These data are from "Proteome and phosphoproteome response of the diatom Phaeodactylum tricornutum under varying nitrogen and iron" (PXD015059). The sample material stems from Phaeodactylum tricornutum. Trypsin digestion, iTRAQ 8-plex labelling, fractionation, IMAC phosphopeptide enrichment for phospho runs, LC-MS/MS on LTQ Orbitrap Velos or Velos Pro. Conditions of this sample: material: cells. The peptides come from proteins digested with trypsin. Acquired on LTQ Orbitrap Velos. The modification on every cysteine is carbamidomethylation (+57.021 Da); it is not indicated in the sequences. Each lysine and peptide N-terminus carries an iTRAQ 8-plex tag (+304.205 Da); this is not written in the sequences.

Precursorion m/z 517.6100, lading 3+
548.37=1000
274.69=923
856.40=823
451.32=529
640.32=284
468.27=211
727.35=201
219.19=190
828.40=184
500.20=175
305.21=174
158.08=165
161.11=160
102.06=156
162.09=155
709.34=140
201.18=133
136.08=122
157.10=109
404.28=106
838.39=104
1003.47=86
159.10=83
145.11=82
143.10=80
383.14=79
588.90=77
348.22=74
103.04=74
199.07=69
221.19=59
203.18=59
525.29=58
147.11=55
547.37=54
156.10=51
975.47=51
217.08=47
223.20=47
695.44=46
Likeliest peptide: YGDSEFPK
Posterior probability: 90%
Other candidates: none in contention
Modifications: only the fixed ones | Precursor mass error: -10.1 ppm | Source protein: Uncharacterized protein (PTTT1_LOCUS16749, A0A8J9STN8) | Species: Phaeodactylum tricornutum | Neutral mass: 1549.808 Da | Order taken from the database: none
Peak assignments: 548.37 = y2, 274.69 = y2 2+, 856.40 = b5, 451.32 = y1, 640.32 = b3, 468.27 = b1, 727.35 = b4, 828.40 = a5, 305.21 = intact tag, 102.06 = E immonium, 709.34 = b4-H2O, 136.08 = Y immonium, 838.39 = b5-H2O, 1003.47 = b6, 348.22 = y3 2+, 199.07 = internal-SE-H2O, 525.29 = b2, 975.47 = a6, 217.08 = internal-SE, 695.44 = y3